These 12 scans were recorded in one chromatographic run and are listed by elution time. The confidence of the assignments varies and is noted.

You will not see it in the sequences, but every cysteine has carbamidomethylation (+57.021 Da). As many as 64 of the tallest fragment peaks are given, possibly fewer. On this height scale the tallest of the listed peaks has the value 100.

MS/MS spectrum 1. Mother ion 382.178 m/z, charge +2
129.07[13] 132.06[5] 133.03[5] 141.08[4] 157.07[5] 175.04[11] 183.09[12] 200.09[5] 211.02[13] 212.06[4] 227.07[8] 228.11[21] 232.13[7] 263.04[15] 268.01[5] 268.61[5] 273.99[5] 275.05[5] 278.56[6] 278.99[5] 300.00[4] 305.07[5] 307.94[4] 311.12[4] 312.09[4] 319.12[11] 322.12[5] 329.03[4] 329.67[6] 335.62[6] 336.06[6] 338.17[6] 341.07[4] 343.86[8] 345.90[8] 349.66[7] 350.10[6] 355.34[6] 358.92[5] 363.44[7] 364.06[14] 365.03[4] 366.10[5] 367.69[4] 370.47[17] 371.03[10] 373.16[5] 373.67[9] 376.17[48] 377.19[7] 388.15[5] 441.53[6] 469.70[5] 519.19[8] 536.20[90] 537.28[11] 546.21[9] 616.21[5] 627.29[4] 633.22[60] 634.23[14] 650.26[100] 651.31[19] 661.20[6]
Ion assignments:
- 157.07: y1-H2O
- 175.04: y1
- 200.09: a2
- 211.02: b2-NH3
- 228.11: b2
- 232.13: y2
- 319.12: y3
- 371.03: b3-NH3
- 376.17: y4
- 377.19: y4 13C
- 388.15: b3
- 519.19: y5-NH3
- 536.20: y5
- 537.28: y5 13C
- 633.22: y6-NH3
- 634.23: y6-NH3 13C
- 650.26: y6
- 651.31: y6 13C
Suggested sequence: INCGSGR
Estimated confidence: confident
Modified residues: only the fixed ones; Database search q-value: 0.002; Protein match: RNA-binding protein 12B (RBM12B, Q8IXT5); Measured neutral mass: 762.341 Da

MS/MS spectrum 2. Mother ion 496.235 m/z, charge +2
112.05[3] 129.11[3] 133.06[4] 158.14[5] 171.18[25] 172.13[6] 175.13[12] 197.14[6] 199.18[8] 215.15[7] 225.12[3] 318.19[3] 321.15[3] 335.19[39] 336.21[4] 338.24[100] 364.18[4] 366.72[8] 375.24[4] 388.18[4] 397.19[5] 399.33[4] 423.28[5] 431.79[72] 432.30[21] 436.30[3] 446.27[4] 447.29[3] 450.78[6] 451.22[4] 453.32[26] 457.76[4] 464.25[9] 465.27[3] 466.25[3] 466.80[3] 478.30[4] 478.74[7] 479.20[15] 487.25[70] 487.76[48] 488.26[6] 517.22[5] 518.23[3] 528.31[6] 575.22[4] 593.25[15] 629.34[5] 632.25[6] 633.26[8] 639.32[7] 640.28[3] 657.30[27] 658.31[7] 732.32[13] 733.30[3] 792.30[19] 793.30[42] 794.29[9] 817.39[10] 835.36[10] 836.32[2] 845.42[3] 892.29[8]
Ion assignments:
- 158.14: y1-NH3
- 175.13: y1
- 215.15: a2
- 225.12: b2-H2O
- 318.19: y2-NH3
- 335.19: y2
- 375.24: y5^2
- 399.33: b3
- 431.79: y6^2
- 446.27: y3-H2O
- 464.25: y3
- 465.27: y3 13C
- 487.25: precursor-H2O^2
- 528.31: b4
- 575.22: y4-H2O
- 593.25: y4
- 629.34: a5
- 639.32: b5-H2O
- 657.30: b5
- 658.31: b5 13C
- 732.32: y5-NH3
- 733.30: y5-NH3 13C
- 817.39: b6
- 845.42: y6-NH3
Suggested sequence: ELREECR
Estimated confidence: confident
Modified residues: only the fixed ones; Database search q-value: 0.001; Protein match: LINE-1 retrotransposable element ORF1 protein (L1RE1, Q9UN81); Measured neutral mass: 990.455 Da

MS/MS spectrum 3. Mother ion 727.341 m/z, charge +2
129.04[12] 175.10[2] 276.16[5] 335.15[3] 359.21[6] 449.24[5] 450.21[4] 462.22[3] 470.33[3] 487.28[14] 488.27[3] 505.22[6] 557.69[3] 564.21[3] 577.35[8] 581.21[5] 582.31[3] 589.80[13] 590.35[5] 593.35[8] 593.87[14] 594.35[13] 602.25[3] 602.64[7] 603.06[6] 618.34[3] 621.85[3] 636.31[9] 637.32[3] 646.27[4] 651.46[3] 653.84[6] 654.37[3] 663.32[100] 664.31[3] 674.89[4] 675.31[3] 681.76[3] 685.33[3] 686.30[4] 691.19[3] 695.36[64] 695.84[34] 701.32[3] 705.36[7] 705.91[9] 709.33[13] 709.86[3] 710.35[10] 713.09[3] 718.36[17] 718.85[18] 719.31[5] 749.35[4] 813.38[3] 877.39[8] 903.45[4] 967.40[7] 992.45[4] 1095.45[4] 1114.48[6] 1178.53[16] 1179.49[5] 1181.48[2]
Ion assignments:
- 175.10: y1
- 276.16: b2
- 359.21: y3
- 462.22: b4
- 470.33: y5-NH3
- 487.28: y5
- 488.27: y5 13C
- 577.35: b5
- 589.80: y11^2
- 602.25: y6
- 653.84: y12^2
- 705.36: b6
- 718.36: precursor-H2O^2
- 749.35: y7
- 877.39: y8
- 967.40: b8
- 992.45: y9
- 1095.45: b10
- 1178.53: y11
- 1179.49: y11 13C
Suggested sequence: FKGEDKM(+15.99)DGAPSR
Estimated confidence: confident
Modified residues: oxidation on M7; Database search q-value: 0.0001; Protein match: Polypyrimidine tract-binding protein 2 (PTBP2, Q9UKA9); Measured neutral mass: 1452.667 Da

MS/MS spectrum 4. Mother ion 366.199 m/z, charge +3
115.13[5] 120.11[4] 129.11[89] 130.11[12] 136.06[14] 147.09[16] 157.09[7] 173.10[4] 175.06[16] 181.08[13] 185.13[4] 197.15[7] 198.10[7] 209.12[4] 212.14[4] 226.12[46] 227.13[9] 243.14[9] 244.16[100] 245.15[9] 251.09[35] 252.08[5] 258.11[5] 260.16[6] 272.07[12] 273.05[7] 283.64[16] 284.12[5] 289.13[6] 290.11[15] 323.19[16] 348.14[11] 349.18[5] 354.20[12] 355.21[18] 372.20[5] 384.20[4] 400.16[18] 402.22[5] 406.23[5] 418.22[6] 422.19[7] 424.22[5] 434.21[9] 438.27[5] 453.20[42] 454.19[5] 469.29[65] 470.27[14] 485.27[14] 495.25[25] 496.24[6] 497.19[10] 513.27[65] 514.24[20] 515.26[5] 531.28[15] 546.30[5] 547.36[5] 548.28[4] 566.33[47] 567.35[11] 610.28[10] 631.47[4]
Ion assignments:
- 129.11: y1-H2O
- 147.09: y1
- 226.12: y2-H2O
- 244.16: y2
- 272.07: b2-H2O
- 283.64: y5^2
- 290.11: b2
- 354.20: y3-H2O or b6-H2O^2
- 355.21: y3-NH3
- 372.20: y3
- 400.16: b3-H2O
- 418.22: b3
- 469.29: y4
- 470.27: y4 13C
- 513.27: b4-H2O
- 514.24: b4-H2O 13C
- 531.28: b4
- 566.33: y5
- 567.35: y5 13C
- 610.28: b5-H2O
Suggested sequence: ECKLPPQPK
Estimated confidence: confident
Modified residues: only the fixed ones; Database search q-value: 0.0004; Protein match: Protein lin-28 homolog A (LIN28A, Q9H9Z2); Measured neutral mass: 1095.575 Da

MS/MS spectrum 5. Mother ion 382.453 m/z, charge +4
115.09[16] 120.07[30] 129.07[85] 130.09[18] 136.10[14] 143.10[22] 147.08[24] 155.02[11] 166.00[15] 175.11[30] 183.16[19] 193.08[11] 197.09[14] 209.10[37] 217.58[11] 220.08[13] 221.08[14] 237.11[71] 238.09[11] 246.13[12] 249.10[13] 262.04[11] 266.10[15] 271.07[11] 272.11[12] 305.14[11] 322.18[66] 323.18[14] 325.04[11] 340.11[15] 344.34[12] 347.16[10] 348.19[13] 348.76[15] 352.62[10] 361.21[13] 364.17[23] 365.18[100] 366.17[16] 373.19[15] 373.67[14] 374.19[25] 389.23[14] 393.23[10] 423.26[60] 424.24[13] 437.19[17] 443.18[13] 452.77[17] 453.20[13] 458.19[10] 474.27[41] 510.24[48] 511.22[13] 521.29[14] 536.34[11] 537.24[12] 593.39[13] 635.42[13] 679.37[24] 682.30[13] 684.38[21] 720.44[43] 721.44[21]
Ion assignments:
- 120.07: imm F
- 175.11: y1
- 183.16: b3^2
- 209.10: a2
- 237.11: b2
- 305.14: y2-NH3
- 322.18: y2
- 340.11: b6^2 or b9^3
- 347.16: b3-H2O
- 348.19: b3-NH3
- 365.18: b3
- 366.17: b3 13C
- 423.26: y3
- 424.24: y3 13C
- 452.77: b8^2
- 510.24: y4
- 511.22: y4 13C
- 679.37: b6
- 720.44: y6
- 721.44: y6 13C
Suggested sequence: VHQPGCKPLSTFR
Estimated confidence: confident
Modified residues: only the fixed ones; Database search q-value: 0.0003; Protein match: RNA-binding protein MEX3A (MEX3A, A1L020); Measured neutral mass: 1525.783 Da

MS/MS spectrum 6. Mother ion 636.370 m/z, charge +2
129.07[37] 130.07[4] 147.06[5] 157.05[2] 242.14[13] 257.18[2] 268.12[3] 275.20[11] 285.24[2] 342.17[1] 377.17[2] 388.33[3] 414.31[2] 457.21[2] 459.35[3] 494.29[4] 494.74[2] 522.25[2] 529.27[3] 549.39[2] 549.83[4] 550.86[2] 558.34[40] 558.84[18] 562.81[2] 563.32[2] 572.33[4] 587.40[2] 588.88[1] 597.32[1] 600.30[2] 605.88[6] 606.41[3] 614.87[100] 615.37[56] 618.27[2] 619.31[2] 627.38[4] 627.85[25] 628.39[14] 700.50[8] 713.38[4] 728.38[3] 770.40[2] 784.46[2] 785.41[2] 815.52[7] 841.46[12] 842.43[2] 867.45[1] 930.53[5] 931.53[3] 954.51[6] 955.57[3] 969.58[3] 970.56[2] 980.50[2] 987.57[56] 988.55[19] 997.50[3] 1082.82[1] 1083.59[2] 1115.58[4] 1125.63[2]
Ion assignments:
- 129.07: y1-H2O
- 147.06: y1
- 242.14: b2
- 275.20: y2
- 388.33: y3
- 457.21: b4
- 459.35: y4
- 572.33: b5
- 627.38: precursor-H2O^2
- 700.50: y6
- 815.52: y7
- 969.58: a9
- 997.50: b9
- 1125.63: b10
Suggested sequence: IQSQDIKALQK
Estimated confidence: fairly confident
Modified residues: none; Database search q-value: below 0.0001; Protein match: Isoform B of POU domain, class 5, transcription factor 1 (POU5F1, Q01860-2); Measured neutral mass: 1270.725 Da

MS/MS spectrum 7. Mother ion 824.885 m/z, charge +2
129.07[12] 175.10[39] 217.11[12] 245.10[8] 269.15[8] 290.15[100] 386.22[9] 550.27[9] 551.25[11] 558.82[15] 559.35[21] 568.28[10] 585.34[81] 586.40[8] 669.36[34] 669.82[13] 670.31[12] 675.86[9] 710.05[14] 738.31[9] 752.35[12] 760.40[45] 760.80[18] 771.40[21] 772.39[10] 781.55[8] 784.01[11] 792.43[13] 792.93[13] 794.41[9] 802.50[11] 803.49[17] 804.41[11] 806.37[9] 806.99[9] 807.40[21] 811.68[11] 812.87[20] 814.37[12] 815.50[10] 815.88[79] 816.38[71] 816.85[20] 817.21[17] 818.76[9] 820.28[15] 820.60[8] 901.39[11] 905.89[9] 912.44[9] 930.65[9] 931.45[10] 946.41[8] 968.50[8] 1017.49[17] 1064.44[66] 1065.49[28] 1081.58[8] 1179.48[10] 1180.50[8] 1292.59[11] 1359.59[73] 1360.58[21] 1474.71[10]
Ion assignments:
- 175.10: y1
- 269.15: b2-NH3
- 290.15: y2
- 550.27: y4-H2O
- 551.25: y4-NH3
- 568.28: b5-NH3 or y4
- 585.34: b5
- 586.40: b5 13C
- 738.31: y6
- 760.40: y12^2
- 815.88: precursor-H2O^2
- 901.39: y7
- 968.50: b8
- 1064.44: y8
- 1065.49: y8 13C
- 1081.58: b9
- 1179.48: y9
- 1180.50: y9 13C
- 1292.59: y10
- 1359.59: b11
- 1360.58: b11 13C
- 1474.71: b12
Suggested sequence: ERALDYYGLYDDR
Estimated confidence: confident
Modified residues: none; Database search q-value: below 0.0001; Protein match: Putative RNA-binding protein 15B (RBM15B, Q8NDT2); Measured neutral mass: 1647.755 Da

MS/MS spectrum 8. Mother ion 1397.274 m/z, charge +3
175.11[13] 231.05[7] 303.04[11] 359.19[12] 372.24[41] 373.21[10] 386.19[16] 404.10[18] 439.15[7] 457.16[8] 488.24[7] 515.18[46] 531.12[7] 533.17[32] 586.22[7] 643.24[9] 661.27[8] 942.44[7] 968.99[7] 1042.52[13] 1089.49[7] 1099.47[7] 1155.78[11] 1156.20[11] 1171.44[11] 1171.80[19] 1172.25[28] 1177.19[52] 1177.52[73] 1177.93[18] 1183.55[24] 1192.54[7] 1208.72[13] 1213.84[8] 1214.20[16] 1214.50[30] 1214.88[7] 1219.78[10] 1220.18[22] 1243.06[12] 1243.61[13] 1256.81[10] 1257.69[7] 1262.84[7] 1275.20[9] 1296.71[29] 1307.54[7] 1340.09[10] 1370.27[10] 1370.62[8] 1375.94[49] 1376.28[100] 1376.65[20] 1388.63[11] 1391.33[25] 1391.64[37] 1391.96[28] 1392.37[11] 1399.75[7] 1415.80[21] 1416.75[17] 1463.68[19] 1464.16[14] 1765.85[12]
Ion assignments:
- 175.11: y1
- 303.04: b2 or y2
- 386.19: b3-H2O
- 404.10: b3
- 515.18: b4-H2O
- 533.17: b4
- 643.24: b5-H2O
- 661.27: b5
- 968.99: y16^2
- 1042.52: y17^2
- 1099.47: b9-H2O
- 1155.78: b20^2
- 1177.52: y30^3
- 1183.55: y9
- 1192.54: y20^2
- 1219.78: b21^2 or y31^3
- 1243.06: y21^2
- 1296.71: b33^3 or y33^3
- 1307.54: y22^2
- 1391.64: precursor-H2O^3
- 1463.68: y25^2
Suggested sequence: (+42.01)-METEQPEETFPNTETNGEFGKRPAEDM(+15.99)EEEQAFKR
Estimated confidence: fairly confident
Modified residues: acetylation on the N-terminus and oxidation on M27; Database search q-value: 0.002; Protein match: Heterogeneous nuclear ribonucleoprotein K (HNRNPK, P61978); Measured neutral mass: 4188.800 Da

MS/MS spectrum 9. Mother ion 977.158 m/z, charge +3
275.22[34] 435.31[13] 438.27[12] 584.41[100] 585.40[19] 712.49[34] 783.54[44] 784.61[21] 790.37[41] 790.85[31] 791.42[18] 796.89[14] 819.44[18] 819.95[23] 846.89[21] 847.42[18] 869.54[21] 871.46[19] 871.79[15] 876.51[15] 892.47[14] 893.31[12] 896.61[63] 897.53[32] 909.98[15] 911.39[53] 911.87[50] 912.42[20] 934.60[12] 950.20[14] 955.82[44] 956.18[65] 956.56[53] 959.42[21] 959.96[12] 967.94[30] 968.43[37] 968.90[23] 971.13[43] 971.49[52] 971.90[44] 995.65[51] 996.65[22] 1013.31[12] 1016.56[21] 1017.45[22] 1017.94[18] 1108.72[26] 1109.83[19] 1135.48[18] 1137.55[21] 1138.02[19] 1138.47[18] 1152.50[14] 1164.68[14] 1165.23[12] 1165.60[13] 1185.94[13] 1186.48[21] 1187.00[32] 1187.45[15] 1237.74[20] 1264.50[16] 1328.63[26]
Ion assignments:
- 275.22: y2
- 584.41: y5
- 585.40: y5 13C
- 712.49: y6
- 783.54: y7
- 784.61: y7 13C
- 790.37: b14^2
- 846.89: b15^2
- 871.79: y23^3
- 896.61: y8
- 897.53: y8 13C
- 909.98: y24^3
- 911.39: b16^2
- 967.94: b17^2
- 971.49: precursor-H2O^3
- 995.65: y9
- 996.65: y9 13C
- 1017.45: b18^2
- 1108.72: y10
- 1135.48: b10
- 1164.68: b21-H2O^2
- 1237.74: y11
- 1264.50: b11
- 1328.63: b24^2
Suggested sequence: AMDEM(+15.99)NGKEIEGEEIEIVLAKPPDKK
Estimated confidence: tentative
Next best: AM(+15.99)DEMNGKEIEGEEIEIVLAKPPDKK - doubtful
Protein match: Heterogeneous nuclear ribonucleoprotein R (HNRNPR, O43390); Measured neutral mass: 2928.452 Da

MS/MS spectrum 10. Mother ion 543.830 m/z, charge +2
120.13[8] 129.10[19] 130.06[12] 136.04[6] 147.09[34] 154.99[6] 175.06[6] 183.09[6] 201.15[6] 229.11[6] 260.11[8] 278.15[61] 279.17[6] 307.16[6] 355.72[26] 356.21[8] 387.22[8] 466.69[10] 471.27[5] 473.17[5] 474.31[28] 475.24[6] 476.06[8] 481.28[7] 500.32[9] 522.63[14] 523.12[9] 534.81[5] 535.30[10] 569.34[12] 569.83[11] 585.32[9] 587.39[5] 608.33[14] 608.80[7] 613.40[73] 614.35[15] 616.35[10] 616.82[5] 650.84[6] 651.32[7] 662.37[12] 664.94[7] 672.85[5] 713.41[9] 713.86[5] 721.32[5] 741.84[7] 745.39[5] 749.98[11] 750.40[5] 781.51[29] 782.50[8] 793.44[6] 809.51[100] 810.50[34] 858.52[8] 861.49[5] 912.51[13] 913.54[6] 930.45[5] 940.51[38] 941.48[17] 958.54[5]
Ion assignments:
- 129.10: a1 or y1-H2O
- 147.09: y1
- 278.15: y2
- 355.72: b6^2
- 387.22: b3
- 474.31: y4
- 475.24: y4 13C
- 500.32: b4
- 534.81: precursor-H2O^2
- 569.34: y5-H2O
- 587.39: y5
- 613.40: b5
- 614.35: b5 13C
- 781.51: a7 or y7-H2O
- 809.51: b7
- 810.50: b7 13C
- 912.51: a8 or y8-H2O
- 940.51: b8
- 941.48: b8 13C
Suggested sequence: RMVLLPVMK
Estimated confidence: confident
Modified residues: none; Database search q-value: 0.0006; Protein match: Spermatid perinuclear RNA-binding protein (STRBP, Q96SI9); Measured neutral mass: 1085.645 Da

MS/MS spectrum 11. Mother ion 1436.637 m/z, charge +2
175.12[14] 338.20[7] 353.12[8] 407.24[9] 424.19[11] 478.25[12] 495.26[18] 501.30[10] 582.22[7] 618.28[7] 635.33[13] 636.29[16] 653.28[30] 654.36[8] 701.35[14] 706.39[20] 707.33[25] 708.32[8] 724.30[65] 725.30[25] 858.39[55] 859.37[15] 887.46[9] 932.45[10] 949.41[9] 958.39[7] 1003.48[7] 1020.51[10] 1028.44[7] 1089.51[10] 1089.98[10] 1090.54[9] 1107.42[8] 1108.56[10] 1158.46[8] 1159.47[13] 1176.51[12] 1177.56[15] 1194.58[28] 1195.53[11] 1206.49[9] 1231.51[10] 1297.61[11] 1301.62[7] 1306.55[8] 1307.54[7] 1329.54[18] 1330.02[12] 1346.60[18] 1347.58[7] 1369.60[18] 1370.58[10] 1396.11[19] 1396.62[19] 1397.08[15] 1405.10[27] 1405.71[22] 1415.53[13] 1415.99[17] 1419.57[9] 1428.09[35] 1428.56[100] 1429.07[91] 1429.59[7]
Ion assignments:
- 175.12: y1
- 338.20: y2
- 353.12: b3
- 407.24: b4-NH3
- 424.19: b4
- 478.25: b5-NH3
- 495.26: b5
- 501.30: y3
- 582.22: b6
- 635.33: b7-H2O
- 636.29: b7-NH3
- 653.28: b7
- 654.36: b7 13C
- 701.35: y5
- 706.39: b8-H2O
- 707.33: b8-NH3
- 708.32: b8-NH3 13C
- 724.30: b8
- 725.30: b8 13C
- 887.46: y6
- 932.45: b10-NH3
- 949.41: b10
- 958.39: y7
- 1003.48: b11-NH3
- 1020.51: b11
- 1089.51: b12-H2O
- 1107.42: b12
- 1176.51: b13-H2O
- 1177.56: b13-NH3
- 1194.58: b13
- 1195.53: b13 13C
- 1206.49: y9
- 1369.60: y10
- 1370.58: y10 13C
- 1428.56: precursor-NH3^2
Suggested sequence: QSHAASAAPQASSPPDYTM(+15.99)AWAEYYR
Estimated confidence: confident
Modified residues: oxidation on M19; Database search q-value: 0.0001; Protein match: Far upstream element-binding protein 3 (FUBP3, Q96I24); Measured neutral mass: 2871.259 Da

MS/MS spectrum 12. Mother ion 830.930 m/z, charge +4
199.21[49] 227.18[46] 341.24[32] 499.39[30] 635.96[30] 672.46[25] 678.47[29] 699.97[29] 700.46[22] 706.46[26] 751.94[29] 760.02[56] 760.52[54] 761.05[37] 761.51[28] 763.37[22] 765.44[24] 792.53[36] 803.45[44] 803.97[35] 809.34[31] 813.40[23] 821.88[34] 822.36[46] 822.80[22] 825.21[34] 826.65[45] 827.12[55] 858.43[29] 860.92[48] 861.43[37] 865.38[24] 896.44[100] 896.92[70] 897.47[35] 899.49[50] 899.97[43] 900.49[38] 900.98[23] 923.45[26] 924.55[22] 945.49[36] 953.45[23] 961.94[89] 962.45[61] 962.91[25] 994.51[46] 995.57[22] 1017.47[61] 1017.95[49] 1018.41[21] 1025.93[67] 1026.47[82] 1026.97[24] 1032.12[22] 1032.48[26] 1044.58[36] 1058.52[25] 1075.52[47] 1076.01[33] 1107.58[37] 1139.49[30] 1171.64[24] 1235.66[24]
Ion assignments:
- 199.21: a2
- 227.18: b2
- 341.24: y3
- 635.96: b11^2 or y18-H2O^3
- 672.46: b18^3
- 699.97: b12^2
- 765.44: b13^2
- 792.53: y7
- 803.45: y15^2
- 826.65: precursor-H2O^4
- 858.43: b15^2
- 860.92: y16^2
- 896.44: y17^2
- 923.45: y8
- 945.49: y26^3
- 961.94: y18^2
- 994.51: y9
- 995.57: y9 13C
- 1026.47: y19^2
- 1032.48: y28^3
- 1058.52: b9
- 1075.52: y20^2
- 1107.58: y10
- 1171.64: b10
- 1235.66: y11
Suggested sequence: ILFNKKENALVQMADGNQAQLAMSHLNGHK
Estimated confidence: confident
Modified residues: none; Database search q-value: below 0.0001; Protein match: Polypyrimidine tract-binding protein 1 (PTBP1, P26599); Measured neutral mass: 3319.691 Da

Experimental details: Sample from Homo sapiens. enzyme=trypsin. Run on Orbitrap Fusion Lumos, fragmented with HCD. Fragment masses are of low resolution, good to about 0.5 m/z.